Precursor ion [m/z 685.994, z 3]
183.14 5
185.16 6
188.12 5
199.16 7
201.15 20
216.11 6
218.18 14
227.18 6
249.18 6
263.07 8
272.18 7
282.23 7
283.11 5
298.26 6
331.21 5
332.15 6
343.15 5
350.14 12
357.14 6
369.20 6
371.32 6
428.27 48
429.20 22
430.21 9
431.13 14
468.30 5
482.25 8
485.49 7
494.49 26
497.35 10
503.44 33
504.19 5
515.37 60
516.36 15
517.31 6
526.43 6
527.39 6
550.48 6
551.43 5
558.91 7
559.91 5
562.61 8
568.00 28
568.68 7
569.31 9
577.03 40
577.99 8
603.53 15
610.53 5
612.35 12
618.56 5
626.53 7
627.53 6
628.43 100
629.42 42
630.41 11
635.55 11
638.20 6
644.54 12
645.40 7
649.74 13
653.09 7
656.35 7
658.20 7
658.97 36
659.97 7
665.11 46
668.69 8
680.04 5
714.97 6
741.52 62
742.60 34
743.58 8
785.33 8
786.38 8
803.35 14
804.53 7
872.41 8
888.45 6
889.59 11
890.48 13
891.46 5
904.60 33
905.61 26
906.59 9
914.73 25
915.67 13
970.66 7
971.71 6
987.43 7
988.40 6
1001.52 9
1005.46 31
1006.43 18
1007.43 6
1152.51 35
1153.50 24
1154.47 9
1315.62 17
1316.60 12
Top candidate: NTDHTSFSDM[+15.9949]YLLSPLAK (very strong)
Mods: oxidation on M10
Chemical formula: C90H138N22O31S
Intensity explained: 58%
Backbone bonds with an ion: 13 of 17
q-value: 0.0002
Source protein: Platelet-activating factor acetylhydrolase plasma/intracellular isoform II (Ccel_2227, B8I4R5)
Protein positions: 420-437
Organism: Ruminiclostridium cellulolyticum
Neutral mass: 2054.960 Da
Fragment ions: 188.12 a2; 199.16 b2-17; 201.15 y2-17; 216.11 b2; 218.18 y2; 371.32 y7(2+); 428.27 y4; 468.30 b4; 497.35 y5-18; 503.44 b9(2+); 515.37 y5; 516.36 y5+i; 526.43 y9(2+); 568.00 b10-18(2+); 569.31 b5; 577.03 b10(2+); 610.53 y6-18; 628.43 y6; 629.42 y6+i; 649.74 b11-17(2+) or b11-18(2+); 656.35 b6; 658.20 b11(2+); 714.97 b12(2+); 741.52 y7; 742.60 y7+i; 785.33 b7-18; 803.35 b7; 804.53 b7+i; 872.41 b8-18; 890.48 b8; 891.46 b8+i; 904.60 y8; 987.43 b9-18; 1005.46 b9; 1006.43 b9+i; 1152.51 b10; 1153.50 b10+i; 1315.62 b11; 1316.60 b11+i

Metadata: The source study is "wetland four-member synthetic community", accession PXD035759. Sample details: organism: Ruminiclostridium cellulolyticum + Desulfovibrio vulgaris + Methanospirillum hungatei + Methanosaeta concilii; strain: H10 + Hildenborough + JF-1 + GP6; material: cells (quad-culture cell pellet); medium: modified VM medium with 10 g/L cellulose. Enzyme used for proteolysis: trypsin. Instrument = LTQ Orbitrap Elite; fragmentation = HCD. Fragment m/z values are accurate only to about 0.5.